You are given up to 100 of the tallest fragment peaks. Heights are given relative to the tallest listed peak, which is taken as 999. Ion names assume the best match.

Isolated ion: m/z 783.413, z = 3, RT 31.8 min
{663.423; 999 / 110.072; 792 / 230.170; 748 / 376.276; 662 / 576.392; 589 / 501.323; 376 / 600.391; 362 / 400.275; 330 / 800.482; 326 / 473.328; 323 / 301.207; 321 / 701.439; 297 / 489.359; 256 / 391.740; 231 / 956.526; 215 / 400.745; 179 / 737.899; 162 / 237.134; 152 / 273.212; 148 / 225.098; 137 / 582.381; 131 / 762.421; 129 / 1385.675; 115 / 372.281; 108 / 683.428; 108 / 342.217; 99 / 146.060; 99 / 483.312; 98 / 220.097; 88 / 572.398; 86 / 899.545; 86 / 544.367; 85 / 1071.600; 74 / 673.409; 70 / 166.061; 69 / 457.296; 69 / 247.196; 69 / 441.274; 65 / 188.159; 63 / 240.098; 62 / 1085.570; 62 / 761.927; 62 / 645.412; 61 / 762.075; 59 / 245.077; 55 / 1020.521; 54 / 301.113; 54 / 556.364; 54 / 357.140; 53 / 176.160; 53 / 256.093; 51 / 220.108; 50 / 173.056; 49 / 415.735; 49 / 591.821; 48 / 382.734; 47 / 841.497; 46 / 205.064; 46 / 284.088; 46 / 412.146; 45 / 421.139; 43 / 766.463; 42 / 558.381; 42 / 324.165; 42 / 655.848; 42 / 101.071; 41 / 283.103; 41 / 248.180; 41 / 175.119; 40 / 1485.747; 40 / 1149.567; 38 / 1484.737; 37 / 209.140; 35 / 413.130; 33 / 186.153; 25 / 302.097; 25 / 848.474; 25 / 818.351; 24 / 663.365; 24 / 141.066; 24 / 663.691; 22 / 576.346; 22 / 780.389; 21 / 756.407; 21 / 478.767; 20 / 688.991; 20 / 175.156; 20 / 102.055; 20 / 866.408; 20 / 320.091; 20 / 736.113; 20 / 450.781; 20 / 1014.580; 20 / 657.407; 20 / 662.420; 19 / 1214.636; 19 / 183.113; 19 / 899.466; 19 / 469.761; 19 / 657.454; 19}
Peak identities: y1 = 376.276 | y2 = 489.359 | y3 = 576.392 | y4 = 663.423 | y5 = 800.482 | y5 2+ = 400.745 | y6 = 899.545 | y7 = 1014.580 | y8 = 1071.600 | b1 = 301.207 | b2 = 400.275 | b3 = 501.323 | b4 = 600.391 | b5 = 701.439 | b6 = 848.474 | b8 = 1020.521 | b9 = 1149.567 | y3-H2O = 558.381 | y4-H2O = 645.412 | y5-H2O 2+ = 391.740 | y6-H2O 2+ = 441.274 | y9-NH3 2+ = 591.821 | y10-H2O 2+ = 655.848 | y14-NH3 2+ = 866.408 | b3-H2O = 483.312 | b4-H2O = 582.381 | b5-H2O = 683.428 | b7-CH4SO = 841.497 | b8-CH4SO = 956.526 | b9-CH4SO = 1085.570 | b12-CH4SO = 1385.675 | b13-CH4SO = 1484.737 | a1 = 273.212 | a2 = 372.281 | a3 = 473.328 | a4 = 572.398 | precursor-CH4SO 3+ = 762.075 | GD internal = 173.056 | M[+15.9949]G internal = 205.064 | VH-CO internal = 209.140 | HS internal = 225.098 | VH internal = 237.134 | DE internal = 245.077 | GDE-H2O internal = 284.088 | QGN[+0.9840] internal = 301.113 | GDE internal = 302.097 | M[+15.9949]GD internal = 320.091 | VHS internal = 324.165 | TM[+15.9949]GD internal = 421.139 | immonium Q = 101.071 | immonium E = 102.055 | immonium H = 110.072 | cleaved tag = 230.170 | b13-CH4SO isotope = 1485.747
Rank 1: [+229.1629]-AVTVTM[+15.9949]GDEQGN[+0.9840]VHSSLK[+229.1629], very high, 98%
Formula: C93[13C]8H168N24[15N]2O35S
Calculated monoisotopic mass: 2347.2095 Da
Intensity explained: 81%
Cleavages seen: 16 of 17
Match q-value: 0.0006
Protein: Ryanodine receptor 1 (Ryr1, E9PZQ0)
Location: 1472-1489
Taxon: Mus musculus
Order not shown by the fragments: G7-D8

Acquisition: Organism: Mus musculus. Conditions of this sample: strain: C57BL/6 background; material: tibialis anterior muscle; health: mixed: healthy and Duchenne muscular dystrophy models; multiplexed genotypes: wild type, mdx, mdx52 (3 mice each); fraction: IEF fraction 51. enzyme=trypsin. Fragmentation was carried out by HCD, with Q Exactive as the instrument.